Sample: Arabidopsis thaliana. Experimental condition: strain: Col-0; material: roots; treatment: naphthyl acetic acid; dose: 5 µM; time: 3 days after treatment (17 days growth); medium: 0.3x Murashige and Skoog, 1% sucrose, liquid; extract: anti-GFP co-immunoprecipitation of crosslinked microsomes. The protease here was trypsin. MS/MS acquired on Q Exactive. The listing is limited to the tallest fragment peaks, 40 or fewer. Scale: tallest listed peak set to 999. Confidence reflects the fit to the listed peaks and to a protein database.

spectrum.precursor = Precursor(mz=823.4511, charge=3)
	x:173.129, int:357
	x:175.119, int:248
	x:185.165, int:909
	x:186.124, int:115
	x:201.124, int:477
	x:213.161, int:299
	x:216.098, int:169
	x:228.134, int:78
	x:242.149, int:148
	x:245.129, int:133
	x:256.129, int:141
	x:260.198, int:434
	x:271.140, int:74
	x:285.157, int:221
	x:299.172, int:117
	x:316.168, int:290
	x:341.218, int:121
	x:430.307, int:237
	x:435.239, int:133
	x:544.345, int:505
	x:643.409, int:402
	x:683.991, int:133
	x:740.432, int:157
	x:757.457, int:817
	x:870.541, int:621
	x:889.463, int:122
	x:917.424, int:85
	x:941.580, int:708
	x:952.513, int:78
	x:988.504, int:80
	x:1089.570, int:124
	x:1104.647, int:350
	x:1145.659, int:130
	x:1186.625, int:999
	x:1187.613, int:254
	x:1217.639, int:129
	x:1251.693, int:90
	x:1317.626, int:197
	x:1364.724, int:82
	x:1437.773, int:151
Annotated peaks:
y2 +LK	260.198
y4 +GI	430.307
y5 +N	544.345
y6 +V	643.409
y7 +N	757.457
y8 +L	870.541
y9 +A	941.580
y10 +Y	1104.647
y11 +F	1251.693
y13 +DA	1437.773
b2 +VL	213.161
b3 +Q	341.218
b12	1217.639
b13 +F	1364.724
y7-NH3	740.432
a2	185.165
int(QS)	216.098
int(LN)	228.134
int(LQ)	242.149
int(VNG)	271.140
int(NGI)	285.157
int(ALN)	299.172
Leading candidate: VLQSSSSTLKDAFYALNVNGILK
Confidence: 99%
Modifications: none | Monoisotopic mass: 2467.3322 Da | Precursor mass error: -0.3 ppm | Cleavages seen: 12 of 22 | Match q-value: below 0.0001 | Stretches of unproven order: V1-L2, S4-K10, D11-A12, G20-I21, L22-K23